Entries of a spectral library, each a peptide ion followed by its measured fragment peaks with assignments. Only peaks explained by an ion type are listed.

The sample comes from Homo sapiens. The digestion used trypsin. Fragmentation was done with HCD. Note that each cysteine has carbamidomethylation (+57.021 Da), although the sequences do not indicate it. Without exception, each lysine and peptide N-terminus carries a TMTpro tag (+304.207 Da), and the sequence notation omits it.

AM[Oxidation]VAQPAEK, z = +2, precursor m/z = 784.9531
305.216, 46 "intact tag"
348.258, 12 "a1"
376.251, 19 "b1"
451.321, 99 "y1"
459.290, 16 "b2-CH4SO"
523.283, 19 "b2"
558.360, 15 "b3-CH4SO"
580.365, 14 "y2"
622.356, 12 "b3"
629.394, 20 "b4-CH4SO"
748.451, 100 "y4"
752.954, 53 "prec-CH4SO(2+)"
757.453, 25 "b5-CH4SO"
821.449, 23 "b5"
947.555, 14 "y6"
Match confidence: 99%

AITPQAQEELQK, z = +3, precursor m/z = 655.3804
197.128, 3 "internal-IT-H2O"
198.123, 4 "internal-PQ-CO"
200.102, 11 "internal-QA"
215.138, 2 "internal-IT"
226.118, 37 "internal-PQ"
240.097, 3 "internal-QE-H2O"
241.081, 10 "internal-EE-H2O"
258.108, 8 "internal-QE"
259.092, 6 "internal-EE"
281.679, 3 "y2-NH3(2+)"
297.155, 10 "internal-PQA"
305.215, 6 "intact tag"
329.145, 4 "internal-AQE"
348.257, 3 "a1"
369.140, 4 "internal-QEE-H2O"
376.252, 18 "b1"
387.151, 4 "internal-QEE"
425.213, 6 "internal-PQAQ"
451.321, 44 "y1"
461.342, 3 "a2"
489.336, 31 "b2"
554.255, 3 "internal-PQAQE"
561.370, 4 "y2-H2O"
562.349, 14 "y2-NH3"
572.373, 14 "b3-H2O"
579.379, 30 "y2"
590.384, 100 "b3"
692.463, 17 "y3"
787.501, 4 "a5"
803.497, 2 "y4-H2O"
804.495, 2 "y4-H2O isotope"
815.496, 19 "b5"
821.506, 8 "y4"
886.536, 10 "b6"
887.540, 11 "b6 isotope"
950.548, 5 "y5"
1014.591, 2 "b7"
1015.592, 2 "b7 isotope"
Match confidence: 99%

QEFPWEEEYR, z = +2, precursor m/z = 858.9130
120.081, 26 "imm(F)"
136.075, 100 "imm(Y)"
175.119, 70 "y1"
305.214, 45 "intact tag"
338.181, 24 "y2"
433.274, 18 "b1"
534.320, 14 "a2"
562.314, 15 "b2"
709.388, 14 "b3"
Match confidence: 95%

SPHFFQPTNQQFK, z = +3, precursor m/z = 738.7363
110.071, 41 "imm(H)"
120.081, 33 "imm(F)"
171.112, 5 "internal-PT-CO"
181.097, 3 "internal-PT-H2O"
199.108, 4 "internal-PT"
207.124, 4 "internal-PH-CO"
235.119, 12 "internal-PH"
243.109, 4 "internal-NQ"
295.141, 6 "internal-PTN-H2O"
305.215, 9 "intact tag"
313.150, 5 "internal-PTN"
313.683, 100 "b3(2+)"
387.218, 47 "b4(2+)"
392.248, 32 "b1"
441.208, 7 "internal-QPTN"
451.321, 39 "y1"
460.752, 15 "b5(2+)"
471.290, 5 "b2-H2O"
489.300, 5 "b2"
524.780, 19 "b6(2+)"
598.392, 37 "y2"
626.358, 49 "b3"
657.312, 4 "internal-PHFFQ"
708.438, 3 "y3-H2O"
709.421, 9 "y3-NH3"
726.447, 15 "y3"
745.436, 13 "a4"
773.427, 18 "b4"
837.480, 8 "y4-NH3"
854.505, 7 "y4"
892.504, 7 "a5"
920.495, 15 "b5"
968.548, 8 "y5"
1020.559, 4 "a6"
1048.553, 16 "b6"
1069.597, 3 "y6"
1149.623, 5 "y7-NH3"
1166.648, 13 "y7"
Match confidence: 99%